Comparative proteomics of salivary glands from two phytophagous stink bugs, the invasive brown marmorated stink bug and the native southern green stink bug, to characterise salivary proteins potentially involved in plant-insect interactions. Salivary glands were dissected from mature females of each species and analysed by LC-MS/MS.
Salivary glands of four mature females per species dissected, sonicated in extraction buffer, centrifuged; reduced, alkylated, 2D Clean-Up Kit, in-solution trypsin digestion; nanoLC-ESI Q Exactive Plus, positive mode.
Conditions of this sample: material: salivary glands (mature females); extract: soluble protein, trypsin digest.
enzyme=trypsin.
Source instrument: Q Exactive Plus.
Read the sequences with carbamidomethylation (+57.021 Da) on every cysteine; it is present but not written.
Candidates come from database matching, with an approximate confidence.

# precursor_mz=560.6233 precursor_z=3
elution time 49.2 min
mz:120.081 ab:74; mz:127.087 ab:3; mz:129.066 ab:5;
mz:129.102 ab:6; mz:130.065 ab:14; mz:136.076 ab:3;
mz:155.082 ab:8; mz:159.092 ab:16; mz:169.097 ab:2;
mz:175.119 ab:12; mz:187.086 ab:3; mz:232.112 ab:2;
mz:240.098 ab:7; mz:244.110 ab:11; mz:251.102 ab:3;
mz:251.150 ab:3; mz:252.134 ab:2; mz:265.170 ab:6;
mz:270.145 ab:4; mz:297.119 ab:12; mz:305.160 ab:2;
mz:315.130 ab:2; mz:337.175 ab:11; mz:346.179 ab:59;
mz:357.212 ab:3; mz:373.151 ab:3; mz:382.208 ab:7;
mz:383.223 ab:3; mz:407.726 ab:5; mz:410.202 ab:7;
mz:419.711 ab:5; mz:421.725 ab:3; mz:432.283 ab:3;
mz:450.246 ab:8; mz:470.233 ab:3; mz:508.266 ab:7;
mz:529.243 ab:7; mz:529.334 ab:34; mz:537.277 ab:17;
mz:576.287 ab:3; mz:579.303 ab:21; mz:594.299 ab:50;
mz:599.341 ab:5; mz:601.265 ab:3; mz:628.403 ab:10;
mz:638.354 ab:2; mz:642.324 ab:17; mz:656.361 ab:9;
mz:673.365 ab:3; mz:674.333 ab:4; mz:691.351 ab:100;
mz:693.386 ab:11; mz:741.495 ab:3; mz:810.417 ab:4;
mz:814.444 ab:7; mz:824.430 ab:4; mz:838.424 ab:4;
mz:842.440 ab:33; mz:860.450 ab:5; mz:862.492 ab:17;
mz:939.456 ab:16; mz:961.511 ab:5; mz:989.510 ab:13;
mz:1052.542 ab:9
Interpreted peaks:
- 120.081: immonium F
- 127.087: internal PG-CO
- 129.066: internal GA
- 155.082: internal PG
- 159.092: immonium W
- 175.119: y1
- 244.110: internal GW
- 305.160: y2-NH3
- 337.175: y7-H2O++
- 346.179: y7++
- 357.212: b3
- 373.151: internal EGW
- 419.711: y8++
- 421.725: b7++
- 450.246: y4
- 537.277: y5
- 576.287: y6-H2O
- 594.299: y6
- 599.341: b5
- 638.354: b6-H2O
- 656.361: b6
- 691.351: y7
- 814.444: a7
- 824.430: b7-H2O
- 838.424: y8
- 842.440: b7
- 961.511: a8
- 989.510: b8
Sequence: KLDLEGWFPGSGAFR
Estimated confidence: very high, 99%
PTMs: none; Molecular formula: C79H114N20O21; Calculated mass: 1678.8467 Da; Precursor mass error: +0.8 ppm; Cleavages seen: 9 of 14; Observed mass: 1678.848 Da; Residues whose order the peaks leave open: K1-D3, L4-E5, G12-F14
Looks chimeric with: EQGLLAFWR, 2+, precursor 560.30. Ions: b3 315.130, y3 508.266, y4 579.303, y7 862.492